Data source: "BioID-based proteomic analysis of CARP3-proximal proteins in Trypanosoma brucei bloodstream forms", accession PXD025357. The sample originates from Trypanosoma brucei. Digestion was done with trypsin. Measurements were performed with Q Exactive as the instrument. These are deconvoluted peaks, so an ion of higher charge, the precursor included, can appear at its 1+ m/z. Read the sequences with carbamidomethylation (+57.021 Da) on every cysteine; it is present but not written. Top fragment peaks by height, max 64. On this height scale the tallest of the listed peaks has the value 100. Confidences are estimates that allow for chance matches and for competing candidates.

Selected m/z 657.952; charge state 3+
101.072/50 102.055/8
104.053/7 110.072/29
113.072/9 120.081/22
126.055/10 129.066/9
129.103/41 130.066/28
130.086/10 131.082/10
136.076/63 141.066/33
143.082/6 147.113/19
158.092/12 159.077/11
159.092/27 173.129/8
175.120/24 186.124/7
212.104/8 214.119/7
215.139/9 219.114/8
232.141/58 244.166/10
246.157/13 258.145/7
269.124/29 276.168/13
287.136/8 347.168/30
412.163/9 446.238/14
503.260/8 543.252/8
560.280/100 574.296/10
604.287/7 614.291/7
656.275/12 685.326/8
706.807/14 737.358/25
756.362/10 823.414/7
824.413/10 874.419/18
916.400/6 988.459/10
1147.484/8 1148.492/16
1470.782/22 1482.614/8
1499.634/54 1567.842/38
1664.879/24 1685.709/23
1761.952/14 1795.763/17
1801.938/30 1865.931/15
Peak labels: y1+ +R = 175.120 | y2+ +G = 232.141 | y3+ +N[Deamidated] = 347.168 | y4+ +V = 446.238 | y5+ +Q = 574.296 | y6+ +Y = 737.358 | y7+ +H = 874.419 | y8+ +N = 988.459 | y9+ +C = 1148.492 | y10++ +Y = 656.275 | y11++ +T = 706.807 | y12+ +S = 1499.634 | y13+ +W = 1685.709 | b2+ +GT = 159.077 | b3+ +Q = 287.136 | y1-NH3+ = 158.092 | y12-NH3+ = 1482.614 | y14-H2O+ = 1795.763 | b2-H2O+ = 141.066 | b3-H2O+ = 269.124 | a2+ = 131.082 | imm. Q = 101.072 | imm. H = 110.072 | imm. Y = 136.076 | imm. W = 159.092
Rank 1: GTQWSTYCNHYQVN[Deamidated]GR, probability 0.99
Modified residues: deamidation on N14
Backbone bonds with an ion: 14 of 15
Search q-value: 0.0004
Protein match: Argonaute-like protein (Tb10.406.0020, Q389P5)
Observed mass: 1970.834 Da